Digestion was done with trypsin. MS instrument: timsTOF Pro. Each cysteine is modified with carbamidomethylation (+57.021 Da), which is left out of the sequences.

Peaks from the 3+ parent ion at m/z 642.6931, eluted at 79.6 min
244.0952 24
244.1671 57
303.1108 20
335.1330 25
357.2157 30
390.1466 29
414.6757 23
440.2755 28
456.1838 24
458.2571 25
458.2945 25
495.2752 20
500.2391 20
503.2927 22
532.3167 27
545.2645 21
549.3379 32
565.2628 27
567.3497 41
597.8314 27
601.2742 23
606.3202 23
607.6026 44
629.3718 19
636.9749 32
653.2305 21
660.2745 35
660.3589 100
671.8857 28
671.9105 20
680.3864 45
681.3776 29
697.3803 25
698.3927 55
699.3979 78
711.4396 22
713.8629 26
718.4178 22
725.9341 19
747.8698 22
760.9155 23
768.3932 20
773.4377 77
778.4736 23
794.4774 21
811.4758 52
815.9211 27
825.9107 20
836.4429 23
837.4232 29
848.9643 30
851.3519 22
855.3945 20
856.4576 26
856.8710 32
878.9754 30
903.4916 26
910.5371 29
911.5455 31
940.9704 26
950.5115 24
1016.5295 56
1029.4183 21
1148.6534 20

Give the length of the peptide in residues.
Number of residues: 17.

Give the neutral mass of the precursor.
With 1.00728 as the proton mass, (m/z − 1.00728) × 3 = 1925.057 Da.

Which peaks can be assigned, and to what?
244.1671 (y(2)), 458.2945 (y(4)), 660.3589 (y(6)), 773.4377 (y(7)), 1016.5295 (y(9)), 357.2157 (b(3)), 567.3497 (b(5)), 698.3927 (b(6)), 811.4758 (b(7)), 910.5371 (b(8)), 606.3202 (y(11)-NH3 2+), 549.3379 (b(5)-H2O), 680.3864 (b(6)-H2O), 681.3776 (b(6)-NH3), 911.5455 (b(8) isotope)

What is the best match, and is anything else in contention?
EKVPLMLVNEIDSTLPK
ID confidence: 0.99
Alternatives: nothing close

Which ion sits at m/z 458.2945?
The ion y(4) accounts for m/z 458.2945: the last 4 residues (TLPK), charge 1+.

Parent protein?
Uncharacterized protein (IZO911_LOCUS25756, A0A818HQ42, Adineta steineri), residues 330 to 346; number of other genes with the same peptide: 2.

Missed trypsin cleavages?
1, C-terminal to K2.